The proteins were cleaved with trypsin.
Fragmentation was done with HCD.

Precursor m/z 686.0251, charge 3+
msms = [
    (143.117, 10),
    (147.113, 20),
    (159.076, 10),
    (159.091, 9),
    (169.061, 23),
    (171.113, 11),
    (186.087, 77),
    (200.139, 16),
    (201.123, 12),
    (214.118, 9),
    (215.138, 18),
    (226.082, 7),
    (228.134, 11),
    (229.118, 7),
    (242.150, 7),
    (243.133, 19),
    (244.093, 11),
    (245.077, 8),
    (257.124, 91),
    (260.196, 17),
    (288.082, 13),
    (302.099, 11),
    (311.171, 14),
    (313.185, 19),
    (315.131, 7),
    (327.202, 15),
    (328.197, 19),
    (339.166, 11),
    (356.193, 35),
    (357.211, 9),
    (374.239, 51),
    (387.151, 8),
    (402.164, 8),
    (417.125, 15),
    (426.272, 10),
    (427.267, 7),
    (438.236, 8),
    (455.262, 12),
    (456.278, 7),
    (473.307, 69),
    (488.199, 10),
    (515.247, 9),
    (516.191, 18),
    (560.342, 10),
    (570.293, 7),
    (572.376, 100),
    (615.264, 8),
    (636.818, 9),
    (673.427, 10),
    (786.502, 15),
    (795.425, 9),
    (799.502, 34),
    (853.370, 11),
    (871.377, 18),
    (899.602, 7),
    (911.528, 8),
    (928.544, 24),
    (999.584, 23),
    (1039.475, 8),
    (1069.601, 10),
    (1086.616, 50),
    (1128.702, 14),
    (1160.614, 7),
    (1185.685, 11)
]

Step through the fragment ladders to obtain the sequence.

Precursor: m/z 686.0251; charge: 3+; neutral mass: 2055.053 Da.

y series read C-terminus first; origin at water plus a proton (19.018):
y1 147.113: +128.095 = K
y2 260.196: +113.083 = L/I
y3 374.239: +114.043 = N
y4 473.307: +99.068 = V
y5 572.376: +99.069 = V
y7 799.502: +227.126 = a mass that would fit A + R, or L/I + N, or Q + V
y8 928.544: +129.042 = E
y9 999.584: +71.040 = A
y10 1086.616: +87.032 = S
y11 1185.685: +99.069 = V
The gap from the last y ion to the whole peptide (MH+) is 870.38, which corresponds to residues not identified by this step

b ladder, read from the N-terminal end, beginning with a proton (1.007):
b2 186.087: +185.080 = a mass that would fit A + N, or G + Q
b3 257.124: +71.037 = A
b4 356.193: +99.069 = V
b5 455.262: +99.069 = V
b6 570.293: +115.031 = perhaps D
b? 871.377: +301.084 = residues not identified by this step

So far the sequence reads (185.080 Da)AVV(115.031 Da)(301.084 Da)VSAE(227.126 Da)VVNLK, with masses in place of the unread parts. I and L are not distinguished.

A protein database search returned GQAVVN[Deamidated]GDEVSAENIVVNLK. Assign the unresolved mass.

The gap of 185.080 is GQ, calculated 185.080.
The gap of 115.031 is N[Deamidated], calculated 115.027.
The gap of 301.084 is GDE, calculated 301.091.
The gap of 227.126 is NI, calculated 227.127.
The whole peptide comes to 2055.048 Da, against 2055.053 measured.

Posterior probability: 95%
Peak annotations: 143.117: AV-CO internal, 147.113: y1, 159.076: SA internal, 169.061: b2-NH3, 171.113: AV internal, 186.087: b2, 200.139: NI-CO internal, 201.123: EV-CO internal, 214.118: VN internal, 226.082: EN-H2O internal, 228.134: NI internal, 229.118: EV internal, 244.093: EN internal, 245.077: DE internal, 257.124: b3, 260.196: y2, 288.082: N[Deamidated]GD internal, 302.099: GDE internal, 313.185: VVN internal, 315.131: AEN internal, 327.202: NIV internal, 328.197: a4, 339.166: b4-NH3, 356.193: b4, 357.211: y3-NH3, 374.239: y3, 387.151: VN[Deamidated]GD internal, 402.164: SAEN internal, 417.125: N[Deamidated]GDE internal, 426.272: NIVV internal, 427.267: a5, 438.236: b5-NH3, 455.262: b5, 456.278: y4-NH3, 473.307: y4, 570.293: b6, 572.376: y5, 799.502: y7, 853.370: b9-H2O, 871.377: b9, 928.544: y8, 999.584: y9, 1039.475: b11-H2O, 1086.616: y10, 1185.685: y11